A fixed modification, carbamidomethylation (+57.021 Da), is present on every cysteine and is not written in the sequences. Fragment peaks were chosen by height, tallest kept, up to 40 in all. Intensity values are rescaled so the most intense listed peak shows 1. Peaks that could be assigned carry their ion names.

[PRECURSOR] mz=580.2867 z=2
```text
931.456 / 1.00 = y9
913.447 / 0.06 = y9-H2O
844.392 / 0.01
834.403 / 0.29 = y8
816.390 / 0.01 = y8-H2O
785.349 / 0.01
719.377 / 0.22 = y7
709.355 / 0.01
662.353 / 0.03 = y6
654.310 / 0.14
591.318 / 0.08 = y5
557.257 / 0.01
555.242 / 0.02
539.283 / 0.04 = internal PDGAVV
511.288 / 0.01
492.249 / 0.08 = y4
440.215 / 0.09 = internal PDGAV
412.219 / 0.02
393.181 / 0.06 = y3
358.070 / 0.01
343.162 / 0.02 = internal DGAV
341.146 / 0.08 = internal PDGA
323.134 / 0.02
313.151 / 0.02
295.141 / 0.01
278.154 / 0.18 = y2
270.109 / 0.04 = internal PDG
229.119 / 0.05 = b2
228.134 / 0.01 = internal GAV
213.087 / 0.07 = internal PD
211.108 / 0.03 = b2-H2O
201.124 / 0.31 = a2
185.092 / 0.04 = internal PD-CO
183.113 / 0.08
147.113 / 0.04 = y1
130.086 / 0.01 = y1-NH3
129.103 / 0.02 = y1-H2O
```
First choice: EVPDGAVVDMK
Estimated probability: 0.99
PTMs: none
Monoisotopic mass: 1158.5591 Da
Bond coverage: 9 of 10
Order not shown by the fragments: E1-V2

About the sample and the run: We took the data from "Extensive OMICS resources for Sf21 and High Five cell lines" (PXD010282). The study's record names Spodoptera frugiperda and Trichoplusia ni. Conditions of this sample: strain: High Five; material: cells; extract: tryptic peptides, high pH reversed-phase prefractionated; method: MaxQuant Andromeda peak list, HCD FTMS. The proteins had been digested by trypsin. Processing: isotope clusters collapsed and converted to charge 1; other peaks left as measured.